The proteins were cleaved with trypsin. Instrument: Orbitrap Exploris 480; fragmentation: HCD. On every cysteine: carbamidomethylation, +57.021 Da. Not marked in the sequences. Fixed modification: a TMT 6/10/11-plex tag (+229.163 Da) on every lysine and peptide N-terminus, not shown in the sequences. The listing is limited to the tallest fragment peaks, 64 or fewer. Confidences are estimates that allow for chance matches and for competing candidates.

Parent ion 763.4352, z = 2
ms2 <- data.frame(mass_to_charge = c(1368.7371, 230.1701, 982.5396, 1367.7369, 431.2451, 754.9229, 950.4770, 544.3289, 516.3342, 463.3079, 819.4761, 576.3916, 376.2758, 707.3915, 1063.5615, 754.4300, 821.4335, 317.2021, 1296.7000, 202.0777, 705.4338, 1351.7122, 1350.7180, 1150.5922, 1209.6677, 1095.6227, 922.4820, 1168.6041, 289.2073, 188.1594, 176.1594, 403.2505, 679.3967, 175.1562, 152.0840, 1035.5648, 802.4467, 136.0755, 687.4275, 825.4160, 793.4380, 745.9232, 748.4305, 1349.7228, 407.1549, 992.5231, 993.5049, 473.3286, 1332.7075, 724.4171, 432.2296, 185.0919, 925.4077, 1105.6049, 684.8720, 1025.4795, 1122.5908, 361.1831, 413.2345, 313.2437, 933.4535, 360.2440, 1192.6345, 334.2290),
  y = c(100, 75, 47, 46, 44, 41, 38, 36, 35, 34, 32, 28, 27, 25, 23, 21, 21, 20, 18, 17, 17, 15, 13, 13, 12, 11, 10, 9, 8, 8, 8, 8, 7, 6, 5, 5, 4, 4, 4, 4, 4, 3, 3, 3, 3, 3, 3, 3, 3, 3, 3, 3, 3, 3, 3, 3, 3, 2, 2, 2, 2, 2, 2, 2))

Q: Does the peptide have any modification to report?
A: No modification to report.

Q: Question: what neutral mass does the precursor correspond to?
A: The calculation (m/z − 1.00728) × 2 returns 1524.856 Da.

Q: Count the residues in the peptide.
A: Residues: 9.

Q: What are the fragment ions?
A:
376.2758 → y(1)
463.3079 → y(2)
576.3916 → y(3)
705.4338 → y(4)
819.4761 → y(5)
982.5396 → y(6)
1095.6227 → y(7)
1209.6677 → y(8)
317.2021 → b(1)
431.2451 → b(2)
544.3289 → b(3)
707.3915 → b(4)
821.4335 → b(5)
950.4770 → b(6)
1063.5615 → b(7)
1150.5922 → b(8)
687.4275 → y(4)-H2O
802.4467 → y(5)-NH3
1192.6345 → y(8)-NH3
413.2345 → b(2)-H2O
933.4535 → b(6)-NH3
289.2073 → a(1)
403.2505 → a(2)
516.3342 → a(3)
679.3967 → a(4)
793.4380 → a(5)
922.4820 → a(6)
1035.5648 → a(7)
1122.5908 → a(8)
754.4300 → precursor-H2O²⁺
754.9229 → precursor-NH3²⁺
407.1549 → internal YNE
136.0755 → Imm-Y
230.1701 → whole tag

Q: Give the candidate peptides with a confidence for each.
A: SNIYNELSK - very high, 99%

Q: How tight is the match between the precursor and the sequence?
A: That is an error of +0.3 ppm, since the calculated m/z is 763.4350.

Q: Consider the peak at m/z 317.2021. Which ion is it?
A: Peak at m/z 317.2021, assigned b(1): the first residue (S), charge 1+.

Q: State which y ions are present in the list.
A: y1, y2, y3, y4, y5, y6, y7 and y8.